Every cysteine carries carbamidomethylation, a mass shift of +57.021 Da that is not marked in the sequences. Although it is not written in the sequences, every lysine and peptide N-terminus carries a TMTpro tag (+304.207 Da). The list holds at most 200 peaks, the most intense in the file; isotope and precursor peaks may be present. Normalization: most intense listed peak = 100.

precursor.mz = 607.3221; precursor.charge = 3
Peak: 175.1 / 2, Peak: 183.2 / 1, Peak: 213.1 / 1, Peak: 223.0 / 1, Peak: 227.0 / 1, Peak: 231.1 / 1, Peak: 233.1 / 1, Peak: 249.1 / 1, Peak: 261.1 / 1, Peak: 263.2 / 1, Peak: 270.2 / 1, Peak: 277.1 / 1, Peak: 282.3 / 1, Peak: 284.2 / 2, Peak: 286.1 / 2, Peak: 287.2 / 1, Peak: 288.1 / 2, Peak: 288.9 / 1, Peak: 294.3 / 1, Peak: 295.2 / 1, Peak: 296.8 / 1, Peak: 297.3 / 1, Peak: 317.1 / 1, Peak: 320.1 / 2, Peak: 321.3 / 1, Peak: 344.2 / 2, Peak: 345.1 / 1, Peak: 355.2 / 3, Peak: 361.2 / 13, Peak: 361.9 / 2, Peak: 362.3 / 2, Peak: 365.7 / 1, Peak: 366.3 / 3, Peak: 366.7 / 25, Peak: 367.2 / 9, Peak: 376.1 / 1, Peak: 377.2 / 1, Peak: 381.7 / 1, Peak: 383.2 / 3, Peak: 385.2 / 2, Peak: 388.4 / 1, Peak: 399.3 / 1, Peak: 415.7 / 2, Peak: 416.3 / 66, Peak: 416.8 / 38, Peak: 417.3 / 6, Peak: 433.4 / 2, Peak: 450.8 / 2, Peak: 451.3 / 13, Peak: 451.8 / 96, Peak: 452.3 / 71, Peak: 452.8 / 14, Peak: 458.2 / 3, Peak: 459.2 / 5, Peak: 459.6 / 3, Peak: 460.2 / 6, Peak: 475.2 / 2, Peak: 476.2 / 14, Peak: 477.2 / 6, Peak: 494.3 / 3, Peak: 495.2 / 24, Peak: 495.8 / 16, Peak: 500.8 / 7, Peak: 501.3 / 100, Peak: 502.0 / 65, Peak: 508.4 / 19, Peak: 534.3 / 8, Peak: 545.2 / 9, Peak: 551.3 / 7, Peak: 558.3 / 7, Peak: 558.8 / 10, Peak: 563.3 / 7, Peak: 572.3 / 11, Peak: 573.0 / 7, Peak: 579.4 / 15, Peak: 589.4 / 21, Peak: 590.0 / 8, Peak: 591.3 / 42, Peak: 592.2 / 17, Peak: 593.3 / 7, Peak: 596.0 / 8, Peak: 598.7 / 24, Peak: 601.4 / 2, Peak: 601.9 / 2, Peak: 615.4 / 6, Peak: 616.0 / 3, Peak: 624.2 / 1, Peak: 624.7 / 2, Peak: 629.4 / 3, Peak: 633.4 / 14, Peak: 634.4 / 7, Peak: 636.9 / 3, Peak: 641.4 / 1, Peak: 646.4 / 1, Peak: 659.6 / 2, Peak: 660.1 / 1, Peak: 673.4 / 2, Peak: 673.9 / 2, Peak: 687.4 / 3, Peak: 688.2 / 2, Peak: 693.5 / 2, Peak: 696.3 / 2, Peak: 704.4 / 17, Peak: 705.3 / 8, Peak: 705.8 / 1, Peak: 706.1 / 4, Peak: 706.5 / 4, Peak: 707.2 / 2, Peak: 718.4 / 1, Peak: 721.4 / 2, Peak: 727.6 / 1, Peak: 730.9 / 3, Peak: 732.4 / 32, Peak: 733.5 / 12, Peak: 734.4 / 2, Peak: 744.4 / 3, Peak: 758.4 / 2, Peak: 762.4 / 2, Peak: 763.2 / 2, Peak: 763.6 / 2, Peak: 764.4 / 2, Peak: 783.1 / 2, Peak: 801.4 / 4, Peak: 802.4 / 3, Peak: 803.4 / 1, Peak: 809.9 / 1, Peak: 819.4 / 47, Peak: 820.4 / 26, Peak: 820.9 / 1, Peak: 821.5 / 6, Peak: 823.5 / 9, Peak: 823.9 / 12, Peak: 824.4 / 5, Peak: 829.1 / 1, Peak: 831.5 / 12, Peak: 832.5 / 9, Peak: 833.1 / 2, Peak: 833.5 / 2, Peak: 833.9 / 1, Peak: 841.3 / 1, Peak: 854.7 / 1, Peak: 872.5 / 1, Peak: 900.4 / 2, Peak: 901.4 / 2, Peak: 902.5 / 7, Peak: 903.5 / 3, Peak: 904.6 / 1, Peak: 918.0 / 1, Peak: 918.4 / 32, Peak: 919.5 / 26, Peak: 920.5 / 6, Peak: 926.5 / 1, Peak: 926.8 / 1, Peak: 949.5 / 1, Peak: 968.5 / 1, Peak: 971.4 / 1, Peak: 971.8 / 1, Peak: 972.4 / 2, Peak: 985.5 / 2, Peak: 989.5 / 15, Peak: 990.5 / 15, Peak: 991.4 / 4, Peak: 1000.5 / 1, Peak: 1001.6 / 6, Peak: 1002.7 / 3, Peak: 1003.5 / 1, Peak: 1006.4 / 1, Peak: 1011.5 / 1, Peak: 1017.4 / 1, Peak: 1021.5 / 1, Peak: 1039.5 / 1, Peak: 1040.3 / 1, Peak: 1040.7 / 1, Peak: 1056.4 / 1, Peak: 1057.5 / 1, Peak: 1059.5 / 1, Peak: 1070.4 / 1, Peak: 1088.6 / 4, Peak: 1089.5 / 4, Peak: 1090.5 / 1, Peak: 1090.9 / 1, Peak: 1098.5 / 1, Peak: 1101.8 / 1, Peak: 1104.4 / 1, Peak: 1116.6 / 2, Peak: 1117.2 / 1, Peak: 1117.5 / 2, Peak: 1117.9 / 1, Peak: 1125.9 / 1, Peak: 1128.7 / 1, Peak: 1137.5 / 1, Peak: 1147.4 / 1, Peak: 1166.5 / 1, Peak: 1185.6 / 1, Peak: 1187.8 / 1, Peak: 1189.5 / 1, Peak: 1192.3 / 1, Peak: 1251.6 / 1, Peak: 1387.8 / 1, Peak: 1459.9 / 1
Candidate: GAAEVVAVDLDDWR
Confidence: confident
Alternatives: -
Elemental formula: C74[13C]7H127N19[15N]2O26 | Theoretical neutral mass: 1818.9437 Da | Mass error: +0.4 ppm | Bonds covered: 11 of 13 | Taxon: Streptomyces formicae | Observed mass: 1818.944 Da | Residues whose order the peaks leave open: G1-A2, A3-E4
Fragment assignments: b8 2+ at 501.3, b7 2+ at 451.8, b6 2+ or b2-NH3 at 416.3, y6 at 819.4, y4 at 591.3, b5 at 732.4, y7 at 918.4, y6 isotope at 820.4, b5 2+ at 366.7, y8 2+ at 495.2, y4 isotope at 592.2, y5 at 704.4, y8 at 989.5, b4 at 633.4, y3 at 476.2, y2 at 361.2, b5 isotope at 733.5, b6 at 831.5, b9 2+ at 558.8, b13 2+ at 823.5, y9 2+ at 545.2, y5 isotope at 705.3, b4 isotope at 634.4, b7 at 902.5, b8 at 1001.6, y9 at 1088.6, y6-H2O at 801.4, b7 isotope at 903.5, y5-NH3 at 687.4, y3-H2O at 458.2, b8 isotope at 1002.7, b9 at 1116.6, y1 at 175.1, y7-NH3 at 901.4, y7-H2O at 900.4, b2 at 433.4, y5-NH3 isotope at 688.2

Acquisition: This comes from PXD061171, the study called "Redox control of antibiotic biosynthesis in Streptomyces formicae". Origin (species): Streptomyces formicae. The sample: material: whole-cell biomass; medium: SFM agar; time: 5 days growth. Digestion of the proteins employed trypsin. How were the spectra acquired? On Orbitrap Eclipse, using CID. Fragment m/z values are accurate only to about 0.5.